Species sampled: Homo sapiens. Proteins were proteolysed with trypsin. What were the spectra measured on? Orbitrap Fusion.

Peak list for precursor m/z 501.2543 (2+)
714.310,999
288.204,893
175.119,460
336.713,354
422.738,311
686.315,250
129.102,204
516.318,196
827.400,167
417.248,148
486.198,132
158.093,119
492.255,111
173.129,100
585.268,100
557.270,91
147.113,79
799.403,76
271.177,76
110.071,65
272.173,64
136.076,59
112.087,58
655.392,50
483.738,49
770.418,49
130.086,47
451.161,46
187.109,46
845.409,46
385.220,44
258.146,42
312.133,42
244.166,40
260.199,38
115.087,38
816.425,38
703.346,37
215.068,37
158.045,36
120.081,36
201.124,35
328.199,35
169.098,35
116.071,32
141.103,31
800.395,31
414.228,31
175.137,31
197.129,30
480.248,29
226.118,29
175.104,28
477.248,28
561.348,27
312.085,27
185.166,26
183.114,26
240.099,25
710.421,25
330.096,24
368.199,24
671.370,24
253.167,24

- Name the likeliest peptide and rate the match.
  1. [Formyl]-EGDRVEIR (90%)

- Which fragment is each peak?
  imm R-17	112.087
b1	158.045
y1-17	158.093
y1	175.119
b2	215.068
y2-17	271.177
y2	288.204
b3-18	312.085
y5-17^2+	328.199
b3	330.096
y5^2+	336.713
y6-18^2+	385.220
y7-17^2+	414.228
y3	417.248
y7^2+	422.738
b4	486.198
precursor-18^2+	492.255
y4	516.318
a5	557.270
b5	585.268
y5-17	655.392
a6	686.315
b6	714.310
y6-17	770.418
a7	799.403
b7	827.400